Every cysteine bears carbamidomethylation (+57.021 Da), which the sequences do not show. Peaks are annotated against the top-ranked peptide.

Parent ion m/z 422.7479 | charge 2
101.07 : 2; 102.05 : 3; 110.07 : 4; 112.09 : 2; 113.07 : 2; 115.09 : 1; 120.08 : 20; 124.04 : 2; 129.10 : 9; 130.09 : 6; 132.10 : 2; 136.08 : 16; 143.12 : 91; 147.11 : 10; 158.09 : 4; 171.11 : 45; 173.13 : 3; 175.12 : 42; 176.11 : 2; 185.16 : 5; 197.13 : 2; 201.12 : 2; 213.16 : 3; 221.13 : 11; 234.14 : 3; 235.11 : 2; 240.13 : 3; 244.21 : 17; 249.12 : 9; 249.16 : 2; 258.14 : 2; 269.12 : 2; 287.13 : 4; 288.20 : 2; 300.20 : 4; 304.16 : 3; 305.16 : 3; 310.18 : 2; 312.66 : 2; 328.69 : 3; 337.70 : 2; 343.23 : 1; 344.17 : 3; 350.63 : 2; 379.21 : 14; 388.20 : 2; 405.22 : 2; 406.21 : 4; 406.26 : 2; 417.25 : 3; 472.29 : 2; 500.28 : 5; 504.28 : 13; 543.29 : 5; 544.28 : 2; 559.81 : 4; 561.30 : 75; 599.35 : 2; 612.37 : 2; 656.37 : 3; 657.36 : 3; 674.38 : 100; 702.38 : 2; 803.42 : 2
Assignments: 175.12 = y1+, 304.16 = y2+, 417.25 = y3+, 504.28 = y4+, 561.30 = y5+, 674.38 = y6+, 337.70 = y6++, 171.11 = b2+, 158.09 = y1-NH3+, 287.13 = y2-NH3+, 543.29 = y5-H2O+, 544.28 = y5-NH3+, 656.37 = y6-H2O+, 657.36 = y6-NH3+, 328.69 = y6-H2O++, 143.12 = a2+, 173.13 = internal SI-CO, 185.16 = internal VL-CO, 201.12 = internal SI, 213.16 = internal VL, 240.13 = internal LGS-H2O, 258.14 = internal LGS, 102.05 = imm. E, 112.09 = imm. R-NH3
Plausible peptides:
* AVLGSIER	0.99
Molecular formula: C36H65N11O12; Precursor error: -0.2 ppm; Bond coverage: 6 of 7; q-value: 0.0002; Species: Entamoeba histolytica; Measured neutral mass: 843.481 Da; Order not shown by the fragments: A1-V2

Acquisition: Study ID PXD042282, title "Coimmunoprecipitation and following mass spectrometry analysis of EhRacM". The sample was sourced from Entamoeba histolytica HM-1:IMSS. Conditions of this sample: strain: HM-1:IMSS; material: trophozoites; genotype: HA-EhRacM overexpression; treatment: DSP crosslinking; medium: BIS medium; extract: anti-HA co-immunoprecipitation eluate. The proteins underwent trypsin digestion. The mass spectrometer used for acquisition was Orbitrap Fusion Lumos.